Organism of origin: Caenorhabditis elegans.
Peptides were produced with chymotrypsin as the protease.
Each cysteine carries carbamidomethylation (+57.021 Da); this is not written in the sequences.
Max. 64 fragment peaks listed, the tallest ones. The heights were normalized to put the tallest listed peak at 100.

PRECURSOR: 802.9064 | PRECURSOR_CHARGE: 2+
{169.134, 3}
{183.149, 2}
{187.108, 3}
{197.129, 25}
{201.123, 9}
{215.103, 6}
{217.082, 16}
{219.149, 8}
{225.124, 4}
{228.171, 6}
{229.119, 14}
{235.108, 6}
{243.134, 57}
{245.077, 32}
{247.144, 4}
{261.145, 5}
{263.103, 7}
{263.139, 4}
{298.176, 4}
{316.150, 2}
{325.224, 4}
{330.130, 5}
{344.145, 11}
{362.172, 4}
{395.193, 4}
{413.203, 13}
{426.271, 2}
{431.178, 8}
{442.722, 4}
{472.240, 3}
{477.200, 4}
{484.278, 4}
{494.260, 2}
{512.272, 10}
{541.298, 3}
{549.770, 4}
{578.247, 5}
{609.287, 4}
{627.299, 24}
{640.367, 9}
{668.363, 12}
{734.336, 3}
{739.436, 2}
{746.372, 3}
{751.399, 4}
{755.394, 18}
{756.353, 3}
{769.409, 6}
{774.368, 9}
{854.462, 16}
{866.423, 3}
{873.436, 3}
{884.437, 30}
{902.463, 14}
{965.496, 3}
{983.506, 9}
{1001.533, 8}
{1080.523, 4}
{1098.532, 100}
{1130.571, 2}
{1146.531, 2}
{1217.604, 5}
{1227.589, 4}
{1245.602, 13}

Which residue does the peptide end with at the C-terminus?
Residue: leucine or isoleucine (L/I).

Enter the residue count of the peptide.
Length: 14 residues.

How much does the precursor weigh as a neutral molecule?
That works out to 1603.798 Da: (m/z − 1.00728) × 2.

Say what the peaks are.
int. PV-CO at 169.134; int. DV-CO at 187.108; int. PV at 197.129; int. VT at 201.123; int. DV at 215.103; a2 at 217.082; int. FV-CO at 219.149; int. VK at 228.171; int. EV at 229.119; int. DF-CO at 235.108; y2-H2O at 243.134; b2 at 245.077; int. FV at 247.144; y2 at 261.145; int. DF at 263.103; int. PVT at 298.176; a3 at 316.150; int. VKP at 325.224; int. DVD at 330.130; b3 at 344.145; int. VDF at 362.172; int. PVTD at 413.203; int. KPVT at 426.271; int. TDVD at 431.178; b8²⁺ at 442.722; b4 at 472.240; int. DVDF at 477.200; int. PVTDV at 512.272; b10²⁺ at 549.770; int. PVTDVD at 627.299; a6 at 640.367; b6 at 668.363; b7-H2O at 751.399; b7 at 769.409; b8-H2O at 866.423; b8 at 884.437; b9-H2O at 965.496; b9 at 983.506; b10-H2O at 1080.523; b10 at 1098.532; a11 at 1217.604; b11-H2O at 1227.589; b11 at 1245.602

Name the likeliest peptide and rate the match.
DEVKPVTDVDFVEL
Assignment confidence: near certain

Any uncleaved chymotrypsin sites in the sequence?
1: after F11.

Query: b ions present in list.
b2, b3, b4, b6, b7, b8, b9, b10 and b11.

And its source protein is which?
Cyclopropane-fatty-acyl-phospholipid synthase (fcmt-1, A0A8S4SS59), residues 214 to 227 (shared; other genes: 1).

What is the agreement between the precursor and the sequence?
The calculated m/z is 802.9063, so the error is +0.1 ppm.